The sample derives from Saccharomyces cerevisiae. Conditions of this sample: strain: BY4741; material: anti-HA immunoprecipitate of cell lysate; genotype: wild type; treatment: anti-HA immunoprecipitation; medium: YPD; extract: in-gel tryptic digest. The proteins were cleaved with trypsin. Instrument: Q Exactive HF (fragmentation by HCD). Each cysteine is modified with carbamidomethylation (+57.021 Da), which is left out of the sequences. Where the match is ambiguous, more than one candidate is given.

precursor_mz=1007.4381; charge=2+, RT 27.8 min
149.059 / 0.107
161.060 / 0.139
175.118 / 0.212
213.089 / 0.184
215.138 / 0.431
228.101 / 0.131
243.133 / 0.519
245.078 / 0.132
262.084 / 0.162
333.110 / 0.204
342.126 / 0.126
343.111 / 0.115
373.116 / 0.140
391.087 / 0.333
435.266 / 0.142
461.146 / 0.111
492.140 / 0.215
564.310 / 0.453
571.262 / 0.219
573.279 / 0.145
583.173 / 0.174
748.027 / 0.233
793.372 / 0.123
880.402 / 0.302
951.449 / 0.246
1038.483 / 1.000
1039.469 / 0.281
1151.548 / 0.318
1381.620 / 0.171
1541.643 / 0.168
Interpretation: LEETCDDISASNDELFR
Certainty: near certain, 99%
Calculated mass: 2012.8633 Da
Precursor mass error: -0.8 ppm
Share of listed intensity explained: 66%
Backbone bonds with an ion: 11 of 16
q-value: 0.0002
From protein: T-complex protein 1 subunit epsilon (CCT5, P40413)
Position in protein: 161-177
Marked peaks: {"y9": 1038.483, "b2": 243.133, "y4": 564.310, "a2": 215.138, "internal CDD": 391.087, "y10": 1151.548, "y7": 880.402, "y8": 951.449, "internal TCDD": 492.140, "y1": 175.118, "y12": 1381.620, "y13": 1541.643, "internal TC": 262.084, "y3": 435.266, "y6": 793.372}